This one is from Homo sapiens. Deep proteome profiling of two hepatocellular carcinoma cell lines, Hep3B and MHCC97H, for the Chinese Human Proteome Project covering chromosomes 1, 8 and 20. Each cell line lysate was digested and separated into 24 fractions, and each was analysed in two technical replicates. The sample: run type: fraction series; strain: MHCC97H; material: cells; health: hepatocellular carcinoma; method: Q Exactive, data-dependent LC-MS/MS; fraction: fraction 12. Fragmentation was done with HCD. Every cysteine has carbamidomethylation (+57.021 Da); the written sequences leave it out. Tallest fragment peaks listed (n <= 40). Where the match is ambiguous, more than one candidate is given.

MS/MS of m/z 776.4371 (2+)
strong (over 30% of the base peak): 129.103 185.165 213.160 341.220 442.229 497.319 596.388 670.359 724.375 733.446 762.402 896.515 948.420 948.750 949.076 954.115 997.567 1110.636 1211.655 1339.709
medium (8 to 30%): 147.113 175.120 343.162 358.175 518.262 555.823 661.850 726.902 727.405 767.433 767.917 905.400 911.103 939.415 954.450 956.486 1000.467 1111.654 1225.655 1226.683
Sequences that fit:
  VINDLTYHVRPPK | almost certain
Formula: C71H114N20O19; Monoisotopic mass: 1550.8569 Da; Protein match: Calcium uniporter protein, mitochondrial (MCU, Q8NE86); Location: 152-164; Protein's organism: Homo sapiens; Neutral mass: 1550.860 Da
Fragment matches: 129.103: y(1)-H2O+; 147.113: y(1)+; 185.165: a(2)+; 213.160: b(2)+; 341.220: y(3)+; 343.162: int IND; 442.229: b(4)+; 497.319: y(4)+; 555.823: y(9)++; 596.388: y(5)+; 661.850: y(11)-NH3++; 670.359: y(11)++; 726.902: y(12)++; 733.446: y(6)+; 767.433: precursor-H2O++; 767.917: precursor-NH3++; 896.515: y(7)+; 956.486: b(8)+; 997.567: y(8)+; 1110.636: y(9)+; 1211.655: b(10)+; 1225.655: y(10)+; 1339.709: y(11)+